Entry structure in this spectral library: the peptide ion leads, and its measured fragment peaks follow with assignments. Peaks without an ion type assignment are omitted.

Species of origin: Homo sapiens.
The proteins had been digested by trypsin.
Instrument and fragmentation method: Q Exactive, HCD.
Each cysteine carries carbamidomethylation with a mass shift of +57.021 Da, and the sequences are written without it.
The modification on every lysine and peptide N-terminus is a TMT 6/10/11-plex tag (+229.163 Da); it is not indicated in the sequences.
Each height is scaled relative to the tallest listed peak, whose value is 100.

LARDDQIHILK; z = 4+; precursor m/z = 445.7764
230.170 29 intact tag
315.259 4 a1+
343.212 6 b4++
343.254 6 b1+
370.255 4 y4++
376.276 54 y1+
400.726 100 b5++
414.291 5 b2+
464.756 88 b6++
489.360 95 y2+
521.298 32 b7++
589.827 20 b8++
602.444 22 y3+
783.420 4 b5-NH3+
800.446 11 b5+
911.480 6 b6-NH3+
928.503 15 b6+
1013.593 15 a7+
1041.587 9 b7+
Conf.: 99%

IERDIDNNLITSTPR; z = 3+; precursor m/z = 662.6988
158.093 9 y1-NH3+
175.119 25 y1+
230.170 100 intact tag
255.145 40 y2-NH3+
272.172 10 y2+
315.259 6 a1+
343.254 6 b1+
372.216 36 b4++
486.270 37 b6++
561.299 31 y5+
600.314 40 b8++
656.858 10 b9++
657.358 27 y6-NH3+
674.383 39 y6+
713.400 8 b10++
726.397 21 b4-NH3+
787.467 8 y7+
1015.552 22 y9+
Conf.: 99%

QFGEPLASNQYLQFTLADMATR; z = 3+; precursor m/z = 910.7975
136.076 13 Y immonium
175.119 15 y1+
183.149 7 internal PL-CO
202.083 6 internal SN
211.144 6 internal PL
230.170 18 intact tag
243.109 7 internal NQ
259.140 5 y2-NH3+
330.142 7 internal SNQ
358.229 20 b1+
478.245 42 y4+
505.297 10 b2+
562.319 12 b3+
593.270 10 y5+
611.313 6 internal PLASNQ
663.368 16 a4+
664.310 16 y6+
691.362 100 b4+
777.393 13 y7+
788.414 11 b5+
873.503 10 a6+
878.441 24 y8+
901.499 38 b6+
972.537 24 b7+
1025.510 29 y9+
1041.557 7 b8-H2O+
1059.566 9 b8+
1136.547 10 y10-NH3+
1153.566 20 y10+
1173.608 6 b9+
1266.653 20 y11+
1301.668 7 b10+
1429.712 10 y12+
Conf.: 99%

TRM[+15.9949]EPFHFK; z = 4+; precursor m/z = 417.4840
120.081 48 F immonium
230.170 53 intact tag
244.163 10 b2++
330.706 9 y3++
376.275 100 y1+
382.204 11 b4++
401.483 9 parent-CH4SO++++
401.734 8 parent-CH4SO++++ iso1
430.729 8 b5++
470.293 6 b2-NH3+
504.263 13 b6++
523.344 92 y2+
660.403 7 y3+
Conf.: 99%

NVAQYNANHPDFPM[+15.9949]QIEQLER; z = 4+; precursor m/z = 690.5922
120.081 18 F immonium
136.076 54 Y immonium
175.119 54 y1+
213.087 24 internal PD
230.170 67 intact tag
344.213 36 b1+
415.285 22 a2+
443.282 57 b2+
514.319 84 b3+
545.305 32 y4+
621.314 18 b9++
642.377 100 b4+
674.346 73 y5+
718.845 15 b11-NH3++
719.345 19 b11-NH3++ iso1
727.353 23 b11++
787.436 16 y6+
800.889 14 b12++
805.441 23 b5+
898.463 61 y7-NH3+
919.484 22 b6+
990.527 40 b7+
1095.581 19 y9-CH4SO+
1104.564 28 b8+
1242.642 16 y10-CH4SO+
1454.726 15 y12-CH4SO+
Conf.: 99%